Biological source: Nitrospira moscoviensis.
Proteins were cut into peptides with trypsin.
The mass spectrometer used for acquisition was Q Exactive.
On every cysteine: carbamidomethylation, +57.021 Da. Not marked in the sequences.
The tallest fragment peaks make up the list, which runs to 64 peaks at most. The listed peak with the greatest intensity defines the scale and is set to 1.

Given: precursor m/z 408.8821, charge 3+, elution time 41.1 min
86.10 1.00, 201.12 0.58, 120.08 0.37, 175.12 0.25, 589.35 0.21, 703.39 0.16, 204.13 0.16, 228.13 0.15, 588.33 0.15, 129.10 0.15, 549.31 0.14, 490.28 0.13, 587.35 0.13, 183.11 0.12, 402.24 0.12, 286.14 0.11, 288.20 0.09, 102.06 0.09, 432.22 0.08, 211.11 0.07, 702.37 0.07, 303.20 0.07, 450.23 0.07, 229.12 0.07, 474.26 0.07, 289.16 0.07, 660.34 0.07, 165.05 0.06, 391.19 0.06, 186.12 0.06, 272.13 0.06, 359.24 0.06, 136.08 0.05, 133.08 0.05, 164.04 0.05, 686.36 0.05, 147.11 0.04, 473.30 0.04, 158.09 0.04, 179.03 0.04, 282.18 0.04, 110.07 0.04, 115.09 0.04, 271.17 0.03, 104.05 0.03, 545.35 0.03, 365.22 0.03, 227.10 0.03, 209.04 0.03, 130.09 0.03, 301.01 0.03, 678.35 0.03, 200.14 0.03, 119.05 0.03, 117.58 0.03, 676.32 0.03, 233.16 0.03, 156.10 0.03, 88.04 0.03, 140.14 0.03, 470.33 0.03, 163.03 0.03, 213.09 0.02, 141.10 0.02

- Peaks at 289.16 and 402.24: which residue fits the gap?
  The spacing of 113.08 matches leucine or isoleucine (L/I), whose residue mass is 113.08.

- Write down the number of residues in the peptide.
  10 residues in total.

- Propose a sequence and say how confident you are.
  KSFSPEFLNR
Est. probability: 0.99

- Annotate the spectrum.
  86.10 (imm. L/I), 102.06 (imm. E), 120.08 (imm. F), 158.09 (y1-NH3), 175.12 (y1), 272.13 (y2-NH3), 289.16 (y2), 402.24 (y3), 432.22 (b4-H2O), 450.23 (b4), 549.31 (y4), 660.34 (y5-H2O), 676.32 (b6)
Likely also present: LNVMAIR (2+, m/z 408.74): 228.13 (b2), 288.20 (y2), 359.24 (y3), 490.28 (y4), 589.35 (y5), 703.39 (y6)